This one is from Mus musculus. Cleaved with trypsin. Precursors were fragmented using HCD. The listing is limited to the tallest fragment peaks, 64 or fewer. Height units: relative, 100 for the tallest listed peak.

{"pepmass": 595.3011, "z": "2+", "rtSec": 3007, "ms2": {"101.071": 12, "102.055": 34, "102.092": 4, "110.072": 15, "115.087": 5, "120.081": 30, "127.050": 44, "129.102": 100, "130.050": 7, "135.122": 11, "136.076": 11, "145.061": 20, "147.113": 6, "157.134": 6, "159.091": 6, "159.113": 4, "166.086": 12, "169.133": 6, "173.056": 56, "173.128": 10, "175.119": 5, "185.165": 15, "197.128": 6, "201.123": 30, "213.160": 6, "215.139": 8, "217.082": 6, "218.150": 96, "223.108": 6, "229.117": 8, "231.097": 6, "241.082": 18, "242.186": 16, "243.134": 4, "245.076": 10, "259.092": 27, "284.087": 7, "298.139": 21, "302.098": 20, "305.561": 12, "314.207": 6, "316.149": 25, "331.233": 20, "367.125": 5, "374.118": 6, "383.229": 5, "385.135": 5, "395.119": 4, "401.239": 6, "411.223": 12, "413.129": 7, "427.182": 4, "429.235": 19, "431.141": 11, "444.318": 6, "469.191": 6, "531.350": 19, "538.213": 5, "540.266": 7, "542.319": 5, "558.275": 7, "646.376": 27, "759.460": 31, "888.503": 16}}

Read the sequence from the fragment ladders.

The neutral mass calculated from the precursor m/z 595.3011 and charge 2+ is 1188.588 Da.

From a start of water plus a proton (19.018), the y ions read from the C-terminal end:
y2 218.150: +199.132 = a gap that could be A + K
y3 331.233: +113.083 = L/I
y4 444.318: +113.085 = L/I
y5 531.350: +87.032 = S
y6 646.376: +115.026 = D
y7 759.460: +113.084 = L/I
y8 888.503: +129.043 = E
Whole peptide (MH+) minus the last y ion: 301.09 = a gap that could be D + W

b series, read from the N-terminus, beginning at a proton (1.007):
b2 173.056: +172.049 = a gap that could be D + G
b3 302.098: +129.042 = E
b4 431.141: +129.043 = E

What the steps support is [172.049]EELDSLL[199.132]; they leave the rest open. Mass does not tell L from I, so L stands for either.

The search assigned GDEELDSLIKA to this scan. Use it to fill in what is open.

172.049 = GD (calculated 172.048)
199.132 = KA (calculated 199.132)
Whole peptide: calculated 1188.587 Da, measured 1188.588.

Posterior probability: 99%
Peak annotations: 102.055: Imm-E; 145.061: a2; 173.056: b2; 201.123: y2-NH3; 218.150: y2; 284.087: b3-H2O; 298.139: LDS-H2O internal; 302.098: b3; 314.207: y3-NH3; 316.149: LDS internal; 331.233: y3; 374.118: DEE internal; 413.129: b4-H2O; 429.235: LDSL internal; 431.141: b4; 444.318: y4; 531.350: y5; 558.275: y10-NH3(2+); 646.376: y6; 759.460: y7; 888.503: y8